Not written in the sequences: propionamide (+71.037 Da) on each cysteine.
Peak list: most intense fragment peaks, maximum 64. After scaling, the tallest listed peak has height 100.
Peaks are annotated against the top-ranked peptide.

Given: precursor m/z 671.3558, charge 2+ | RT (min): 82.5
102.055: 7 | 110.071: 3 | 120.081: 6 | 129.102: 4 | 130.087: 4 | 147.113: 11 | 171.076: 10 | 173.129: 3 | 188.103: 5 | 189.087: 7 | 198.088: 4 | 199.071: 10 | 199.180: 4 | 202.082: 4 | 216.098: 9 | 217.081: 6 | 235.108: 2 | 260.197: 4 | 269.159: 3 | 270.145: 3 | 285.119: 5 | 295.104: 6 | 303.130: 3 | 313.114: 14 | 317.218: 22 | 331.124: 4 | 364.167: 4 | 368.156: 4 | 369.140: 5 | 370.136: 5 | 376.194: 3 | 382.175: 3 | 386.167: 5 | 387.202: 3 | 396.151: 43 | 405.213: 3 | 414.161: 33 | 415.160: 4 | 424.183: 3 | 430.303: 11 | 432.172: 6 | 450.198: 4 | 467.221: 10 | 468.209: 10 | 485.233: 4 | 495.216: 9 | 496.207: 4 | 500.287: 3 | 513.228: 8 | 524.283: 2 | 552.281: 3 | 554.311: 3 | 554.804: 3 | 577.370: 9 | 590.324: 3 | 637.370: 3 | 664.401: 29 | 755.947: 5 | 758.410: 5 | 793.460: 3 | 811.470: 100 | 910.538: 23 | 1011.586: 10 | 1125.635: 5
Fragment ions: y7 811.470, b4-H2O 414.161, y6 664.401, y8 910.538, y3 317.218, b3-H2O 313.114, y4 430.303, y1 147.113, b2-H2O 199.071, y9 1011.586, y5 577.370, internal NT 216.098, b5-H2O 513.228, a1 102.055, a2 189.087, b4 432.172, imm F 120.081, b2 217.081, internal NT-CO 188.103, y10 1125.635, y1-H2O 129.102, internal NT-H2O 198.088, y2 260.197, internal FSF-H2O 364.167, y1-NH3 130.087, b3 331.124, internal SN 202.082, y10-H2O^2 554.311, y7-H2O 793.460, internal SFLG 405.213, y10-NH3^2 554.804, a3 303.130, internal FSF 382.175, internal FS 235.108
Matches:
1. ESNTVFSFLGLK 0.99
Mods: none
Formula: C62H96N14O19
Explained intensity: 69%
Bond coverage: 10 of 11
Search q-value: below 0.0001
Taxon: Bos taurus
Measured neutral mass: 1340.697 Da
Residues whose order the peaks leave open: E1-S2

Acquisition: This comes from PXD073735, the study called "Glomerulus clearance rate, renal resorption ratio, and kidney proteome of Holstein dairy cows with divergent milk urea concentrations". The sample derives from Bos taurus. Experimental condition: strain: German Holstein; material: kidney cortex and medulla; medium: total mixed ration, 15% crude protein. Cleaved with trypsin. Instrument used: Q Exactive HF.